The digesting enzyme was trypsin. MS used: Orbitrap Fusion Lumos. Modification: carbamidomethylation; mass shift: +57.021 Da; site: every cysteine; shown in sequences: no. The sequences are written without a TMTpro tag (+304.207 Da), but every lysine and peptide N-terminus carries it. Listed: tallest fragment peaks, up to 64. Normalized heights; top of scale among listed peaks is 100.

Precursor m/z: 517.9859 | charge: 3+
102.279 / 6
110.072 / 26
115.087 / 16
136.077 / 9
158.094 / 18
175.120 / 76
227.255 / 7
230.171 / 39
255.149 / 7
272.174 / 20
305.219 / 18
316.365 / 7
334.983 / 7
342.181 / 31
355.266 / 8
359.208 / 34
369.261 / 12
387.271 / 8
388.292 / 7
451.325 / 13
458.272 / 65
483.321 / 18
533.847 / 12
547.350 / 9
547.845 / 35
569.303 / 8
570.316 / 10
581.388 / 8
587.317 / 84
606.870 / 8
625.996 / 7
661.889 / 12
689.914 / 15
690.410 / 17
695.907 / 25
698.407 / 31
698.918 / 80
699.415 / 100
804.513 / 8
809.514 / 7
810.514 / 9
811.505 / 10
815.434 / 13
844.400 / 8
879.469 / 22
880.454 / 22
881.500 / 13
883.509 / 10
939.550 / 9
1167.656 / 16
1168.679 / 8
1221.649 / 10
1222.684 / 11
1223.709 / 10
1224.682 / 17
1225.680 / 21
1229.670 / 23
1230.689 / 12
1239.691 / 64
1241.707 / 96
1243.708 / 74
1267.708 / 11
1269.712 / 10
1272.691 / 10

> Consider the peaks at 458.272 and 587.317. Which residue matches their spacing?
It works out to 129.045, which fits glutamate (E) (residue mass 129.043).

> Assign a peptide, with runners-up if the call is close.
KIDEVPSR 98%

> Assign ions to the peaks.
158.094 (y1-NH3+), 175.120 (y1+), 305.219 (tag ion), 342.181 (y3-NH3+), 359.208 (y3+), 369.261 (b1++), 458.272 (y4+), 483.321 (b3++), 547.845 (b4++), 569.303 (y5-H2O+), 587.317 (y5+), 815.434 (y7+)